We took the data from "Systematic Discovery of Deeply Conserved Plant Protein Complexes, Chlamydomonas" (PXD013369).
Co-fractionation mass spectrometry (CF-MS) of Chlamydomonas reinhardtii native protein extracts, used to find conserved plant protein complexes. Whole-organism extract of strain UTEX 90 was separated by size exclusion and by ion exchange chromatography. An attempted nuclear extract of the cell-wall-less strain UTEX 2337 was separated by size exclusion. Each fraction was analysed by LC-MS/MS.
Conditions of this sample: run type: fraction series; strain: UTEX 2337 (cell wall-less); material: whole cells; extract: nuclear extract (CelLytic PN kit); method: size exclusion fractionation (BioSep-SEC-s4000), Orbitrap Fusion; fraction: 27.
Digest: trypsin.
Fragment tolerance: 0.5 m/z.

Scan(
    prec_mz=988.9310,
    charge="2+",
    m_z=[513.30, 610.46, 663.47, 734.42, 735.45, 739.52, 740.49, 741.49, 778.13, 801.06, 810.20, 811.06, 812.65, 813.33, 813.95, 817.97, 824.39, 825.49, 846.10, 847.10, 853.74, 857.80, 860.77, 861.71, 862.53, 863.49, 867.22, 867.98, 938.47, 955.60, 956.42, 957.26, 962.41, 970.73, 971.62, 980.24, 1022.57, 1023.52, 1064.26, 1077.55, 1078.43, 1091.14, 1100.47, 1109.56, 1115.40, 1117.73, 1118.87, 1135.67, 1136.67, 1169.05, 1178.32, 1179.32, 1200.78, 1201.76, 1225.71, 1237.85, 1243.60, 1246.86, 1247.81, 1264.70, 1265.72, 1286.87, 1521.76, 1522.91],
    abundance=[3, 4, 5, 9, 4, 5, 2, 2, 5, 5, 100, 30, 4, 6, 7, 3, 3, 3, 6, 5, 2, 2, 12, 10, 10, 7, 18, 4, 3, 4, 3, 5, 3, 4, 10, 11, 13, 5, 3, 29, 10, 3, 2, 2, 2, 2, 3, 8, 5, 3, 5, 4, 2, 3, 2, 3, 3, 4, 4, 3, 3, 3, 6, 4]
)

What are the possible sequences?
EDNPPC(cam)ELC(cam)GAAM(ox)ELVR
Match probability: 0.99
Next best: none

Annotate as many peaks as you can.
y5 (663.47), y6 (734.42), y6 M+1 (735.45), y14++ (810.20), b7-H2O (824.39), b7-NH3 (825.49), y8 (862.53), y8 M+1 (863.49), y15++ (867.22), b8-NH3 (938.47), b8 (955.60), parent-H2O++ (980.24), y9 (1022.57), y9 M+1 (1023.52), b9 (1115.40), y10 (1135.67), y10 M+1 (1136.67), b11 (1243.60), y11 (1264.70), y11 M+1 (1265.72), y13 (1521.76), y13 M+1 (1522.91)

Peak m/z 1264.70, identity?
That's y11 at m/z 1264.70, in other words the last 11 residues (ELCGAAMELVR), charge 1+.

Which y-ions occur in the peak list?
y5, y6, y8, y9, y10, y11, y13, y14 and y15.